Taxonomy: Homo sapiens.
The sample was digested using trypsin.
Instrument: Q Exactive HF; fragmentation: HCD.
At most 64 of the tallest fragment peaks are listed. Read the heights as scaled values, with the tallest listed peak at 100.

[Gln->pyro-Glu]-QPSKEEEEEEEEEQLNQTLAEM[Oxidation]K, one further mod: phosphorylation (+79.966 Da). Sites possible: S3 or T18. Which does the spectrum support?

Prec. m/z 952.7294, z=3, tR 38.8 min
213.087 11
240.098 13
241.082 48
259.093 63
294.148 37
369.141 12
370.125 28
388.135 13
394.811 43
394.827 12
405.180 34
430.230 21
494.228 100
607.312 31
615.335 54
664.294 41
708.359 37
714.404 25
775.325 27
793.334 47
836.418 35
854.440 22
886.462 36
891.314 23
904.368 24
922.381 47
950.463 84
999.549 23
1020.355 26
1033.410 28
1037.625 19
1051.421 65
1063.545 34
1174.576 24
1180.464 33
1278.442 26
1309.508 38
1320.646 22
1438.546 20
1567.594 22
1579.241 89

S3 accounts for y6 at 708.359, y7 at 836.418 and y8 at 950.463, which T18 cannot do. The site turns out to be S3: [Gln->pyro-Glu]-QPS[Phospho]KEEEEEEEEEQLNQTLAEM[Oxidation]K.

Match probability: 99%
Interpreted peaks: 294.148 = y2, 494.228 = y4, 607.312 = y5, 708.359 = y6, 836.418 = y7, 950.463 = y8, 1063.545 = y9, 1320.646 = y11, 891.314 = b7, 1020.355 = b8, 1278.442 = b10, 405.180 = y3-18, 430.230 = y4-64, 886.462 = y8-64, 999.549 = y9-64, 1174.576 = y10-17, 664.294 = b6-98, 793.334 = b7-98, 922.381 = b8-98, 1051.421 = b9-98, 1180.464 = b10-98, 1309.508 = b11-98, 1438.546 = b12-98, 1567.594 = b13-98, 241.082 = int(EE-18), 259.093 = int(EE), 370.125 = int(EEE-18), 388.135 = int(EEE)